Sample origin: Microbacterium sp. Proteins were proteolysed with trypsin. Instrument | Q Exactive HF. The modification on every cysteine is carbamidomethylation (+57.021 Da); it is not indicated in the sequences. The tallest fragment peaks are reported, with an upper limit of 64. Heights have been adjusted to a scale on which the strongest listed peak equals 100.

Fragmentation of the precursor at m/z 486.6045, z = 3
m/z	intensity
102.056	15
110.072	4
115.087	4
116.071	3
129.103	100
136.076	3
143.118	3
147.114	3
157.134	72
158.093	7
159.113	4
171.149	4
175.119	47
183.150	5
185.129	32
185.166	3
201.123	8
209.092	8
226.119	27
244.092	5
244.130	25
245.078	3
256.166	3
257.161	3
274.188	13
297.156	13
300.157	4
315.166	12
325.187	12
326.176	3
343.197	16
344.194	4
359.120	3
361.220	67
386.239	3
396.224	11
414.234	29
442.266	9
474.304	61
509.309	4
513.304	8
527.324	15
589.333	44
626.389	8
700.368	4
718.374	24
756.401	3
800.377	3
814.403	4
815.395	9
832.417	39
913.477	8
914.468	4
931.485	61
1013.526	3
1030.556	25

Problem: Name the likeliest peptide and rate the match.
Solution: LADKVVNEDLSVR [very strong, 99%]

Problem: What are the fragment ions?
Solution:
ion	m/z
y1	175.119
y2	274.188
y3	361.220
y4	474.304
y5	589.333
y6	718.374
y7	832.417
y8	931.485
y9	1030.556
b2	185.129
b3	300.157
b5	527.324
b6	626.389
y1-17	158.093
y2-17	257.161
y3-17	344.194
y6-18	700.368
y7-18	814.403
y7-17	815.395
y8-18	913.477
y8-17	914.468
y9-17	1013.526
b5-18	509.309
a2	157.134
LS internal	201.123
NE internal	244.092
DK internal	244.130
ED internal	245.078
ADK internal	315.166
DKV internal	343.197
NED internal	359.120
ADKV internal	414.234
DKVV internal	442.266
imm E	102.056

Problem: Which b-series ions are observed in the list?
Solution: b2, b3, b5 and b6.

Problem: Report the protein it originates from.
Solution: ParB/RepB/Spo0J family partition protein (PWF71_17575, A0AAJ5VB99, Microbacterium maritypicum), residues 232 to 244 (other genes whose proteins hold it: 1).

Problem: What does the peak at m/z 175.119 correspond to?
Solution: The peak at m/z 175.119 is the ion y1, which here means the last residue (R), charge 1+.